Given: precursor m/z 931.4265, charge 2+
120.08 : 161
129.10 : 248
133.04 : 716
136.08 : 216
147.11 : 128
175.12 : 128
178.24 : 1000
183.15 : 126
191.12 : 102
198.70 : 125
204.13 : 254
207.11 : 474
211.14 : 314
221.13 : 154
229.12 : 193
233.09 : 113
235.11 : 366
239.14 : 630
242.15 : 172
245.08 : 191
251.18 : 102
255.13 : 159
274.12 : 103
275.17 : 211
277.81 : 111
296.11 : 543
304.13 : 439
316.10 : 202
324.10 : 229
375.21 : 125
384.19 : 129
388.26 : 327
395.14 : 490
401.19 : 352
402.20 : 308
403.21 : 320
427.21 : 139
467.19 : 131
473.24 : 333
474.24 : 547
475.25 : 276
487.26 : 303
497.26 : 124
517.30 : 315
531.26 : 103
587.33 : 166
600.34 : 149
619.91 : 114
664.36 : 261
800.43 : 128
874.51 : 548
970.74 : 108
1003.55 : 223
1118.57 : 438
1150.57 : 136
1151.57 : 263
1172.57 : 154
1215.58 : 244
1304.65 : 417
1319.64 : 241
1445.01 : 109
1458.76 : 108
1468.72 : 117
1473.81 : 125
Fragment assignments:
147.11  y1
204.13  y2
275.17  y3
388.26  y4
517.30  y5
664.36  y6
874.51  y8
1003.55  y9
1118.57  y10
1304.65  y11
235.11  b2
395.14  b3
129.10  y1-H2O
207.11  a2
242.15  int LAG
487.26  int EPLF
600.34  int PLFEL
120.08  F immonium
133.04  C(cam) immonium
136.08  Y immonium
Possible identities:
  SFC(cam)YWDEPLFELAGK [0.99]
Modified residues: carbamidomethylation on C3; Theoretical neutral mass: 1860.8393 Da; Error: -0.4 ppm

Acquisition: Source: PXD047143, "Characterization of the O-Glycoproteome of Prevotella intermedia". Organism: Prevotella intermedia ATCC 25611 = DSM 20706. The sample: strain: ATCC 25611. The proteins had been digested by trypsin. The data come from Orbitrap Fusion Lumos.